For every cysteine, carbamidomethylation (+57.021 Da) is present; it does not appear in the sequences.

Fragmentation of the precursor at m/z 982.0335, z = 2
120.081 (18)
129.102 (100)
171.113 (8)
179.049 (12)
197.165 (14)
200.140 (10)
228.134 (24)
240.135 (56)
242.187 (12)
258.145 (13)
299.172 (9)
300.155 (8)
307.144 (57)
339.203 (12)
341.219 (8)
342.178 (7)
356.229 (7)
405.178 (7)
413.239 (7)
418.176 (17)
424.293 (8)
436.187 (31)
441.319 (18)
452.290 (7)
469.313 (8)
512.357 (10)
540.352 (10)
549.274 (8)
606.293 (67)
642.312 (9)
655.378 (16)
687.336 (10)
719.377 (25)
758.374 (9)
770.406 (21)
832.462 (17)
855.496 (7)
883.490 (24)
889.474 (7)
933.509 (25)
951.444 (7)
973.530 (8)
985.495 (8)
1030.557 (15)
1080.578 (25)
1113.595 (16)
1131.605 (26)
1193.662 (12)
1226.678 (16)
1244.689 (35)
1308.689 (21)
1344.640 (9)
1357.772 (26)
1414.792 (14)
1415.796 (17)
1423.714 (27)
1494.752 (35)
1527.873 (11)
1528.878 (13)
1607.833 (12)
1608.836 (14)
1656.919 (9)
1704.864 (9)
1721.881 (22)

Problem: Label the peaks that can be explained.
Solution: 120.081 is imm F, 171.113 is int. IG, 179.049 is y(1), 200.140 is int. IN-CO, 228.134 is int. IN, 240.135 is int. EK-H2O, 242.187 is b(2), 258.145 is int. EK, 299.172 is int. NLA, 300.155 is int. LAD, 307.144 is y(2), 339.203 is b(3)-NH3, 341.219 is int. INL, 356.229 is b(3), 413.239 is int. IGIE, 418.176 is y(3)-H2O, 436.187 is y(3), 441.319 is a(4), 452.290 is b(4)-NH3, 469.313 is b(4), 512.357 is a(5), 540.352 is b(5), 549.274 is y(4), 606.293 is y(5), 655.378 is b(6), 719.377 is y(6), 770.406 is b(7), 832.462 is y(7), 855.496 is a(8), 883.490 is b(8), 933.509 is y(8), 1030.557 is b(9), 1080.578 is y(9), 1113.595 is b(10)-H2O, 1131.605 is b(10), 1193.662 is y(10), 1226.678 is b(11)-H2O, 1244.689 is b(11), 1308.689 is y(11), 1357.772 is b(12), 1414.792 is b(13), 1415.796 is b(13)+i, 1423.714 is y(12), 1494.752 is y(13), 1527.873 is b(14), 1528.878 is b(14)+i, 1607.833 is y(14), 1608.836 is y(14)+i, 1656.919 is b(15), 1704.864 is y(15)-NH3, 1721.881 is y(15)

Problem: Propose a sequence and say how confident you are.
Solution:
  KINLADDIFTLIGIEKC (very high)

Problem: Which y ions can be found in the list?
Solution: y1, y2, y3, y4, y5, y6, y7, y8, y9, y10, y11, y12, y13, y14 and y15.

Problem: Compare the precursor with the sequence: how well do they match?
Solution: The theoretical m/z is 982.0321, which gives an error of +1.4 ppm.